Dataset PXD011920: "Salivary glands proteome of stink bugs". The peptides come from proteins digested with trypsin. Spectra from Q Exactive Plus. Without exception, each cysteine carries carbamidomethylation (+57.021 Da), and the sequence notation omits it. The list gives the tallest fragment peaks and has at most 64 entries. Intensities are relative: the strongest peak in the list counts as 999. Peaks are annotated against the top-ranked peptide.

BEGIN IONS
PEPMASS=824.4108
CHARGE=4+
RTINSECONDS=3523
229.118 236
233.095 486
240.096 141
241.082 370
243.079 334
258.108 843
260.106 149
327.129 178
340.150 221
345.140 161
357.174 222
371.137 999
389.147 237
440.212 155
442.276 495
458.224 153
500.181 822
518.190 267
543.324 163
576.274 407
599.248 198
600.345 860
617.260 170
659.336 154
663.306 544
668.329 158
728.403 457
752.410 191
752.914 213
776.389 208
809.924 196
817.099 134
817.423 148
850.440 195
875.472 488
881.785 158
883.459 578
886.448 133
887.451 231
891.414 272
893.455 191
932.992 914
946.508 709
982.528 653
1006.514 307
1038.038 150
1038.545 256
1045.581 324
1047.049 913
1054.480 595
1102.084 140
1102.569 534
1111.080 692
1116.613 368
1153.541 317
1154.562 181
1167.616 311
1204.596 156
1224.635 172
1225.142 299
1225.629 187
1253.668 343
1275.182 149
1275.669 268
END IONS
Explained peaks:
y4 442.276
y5 +T 543.324
y6 +G 600.345
y7 +Q 728.403
y8 +F 875.472
y9 +A 946.508
y10 +V 1045.581
y11 +A 1116.613
y12 +H 1253.668
y14++ +HL 752.410
y15++ +D 809.924
y16++ +F 883.459
y17++ +V 932.992
y18++ +V 982.528
y19++ +E 1047.049
y20++ +Q 1111.080
y21++ +L 1167.616
y22++ +N 1224.635
y23+++ +T 850.440
y24+++ +E 893.455
b3 +EMQ 389.147
b4 +E 518.190
b5 +V 617.260
y19-H2O++ 1038.038
y19-NH3++ 1038.545
y20-NH3++ 1102.569
b2-H2O 243.079
b3-H2O 371.137
b4-H2O 500.181
b5-H2O 599.248
a2 233.095
internal-EV 229.118
internal-QE-H2O 240.096
internal-QE 258.108
internal-MQ 260.106
internal-ETN-H2O 327.129
internal-ETN 345.140
internal-QEV 357.174
internal-ETNL 458.224
y14++ M+1 752.914
y22++ M+1 1225.142
Interpretation: EMQEVETNLQEVVFDHLHAVAFQGTPLGR - 98%
Mods: none
Formula: C145H224N40O46S
Theoretical neutral mass: 3293.6139 Da
Precursor error: +0.1 ppm
Backbone bonds with an ion: 22 of 28
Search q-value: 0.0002
Precursor neutral mass: 3293.614 Da
Residues the ladder does not order: E1-Q3, H16-L17, P26-R29